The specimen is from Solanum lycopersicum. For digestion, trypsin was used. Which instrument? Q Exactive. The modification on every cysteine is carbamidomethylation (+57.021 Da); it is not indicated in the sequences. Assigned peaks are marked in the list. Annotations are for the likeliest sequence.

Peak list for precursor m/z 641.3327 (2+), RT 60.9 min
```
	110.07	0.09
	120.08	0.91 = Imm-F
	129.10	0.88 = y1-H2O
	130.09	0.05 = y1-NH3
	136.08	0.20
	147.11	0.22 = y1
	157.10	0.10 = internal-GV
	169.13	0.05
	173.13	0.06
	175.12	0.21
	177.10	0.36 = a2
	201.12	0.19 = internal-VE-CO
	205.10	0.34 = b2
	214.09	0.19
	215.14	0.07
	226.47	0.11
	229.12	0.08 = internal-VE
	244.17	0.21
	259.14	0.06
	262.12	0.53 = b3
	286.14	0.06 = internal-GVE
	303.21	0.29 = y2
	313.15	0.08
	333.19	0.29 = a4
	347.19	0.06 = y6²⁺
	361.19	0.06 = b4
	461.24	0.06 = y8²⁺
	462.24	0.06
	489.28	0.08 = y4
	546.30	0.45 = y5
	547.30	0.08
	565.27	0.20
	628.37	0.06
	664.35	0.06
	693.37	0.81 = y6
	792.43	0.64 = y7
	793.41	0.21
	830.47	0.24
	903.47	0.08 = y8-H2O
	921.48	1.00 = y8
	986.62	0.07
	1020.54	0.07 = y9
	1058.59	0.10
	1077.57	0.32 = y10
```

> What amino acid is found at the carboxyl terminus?
Lysine [K].

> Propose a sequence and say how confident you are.
GFGVEVFGADRK (very high, 99%)

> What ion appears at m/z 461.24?
The identity of the m/z 461.24 peak is y8²⁺: the last 8 residues (EVFGADRK), charge 2+.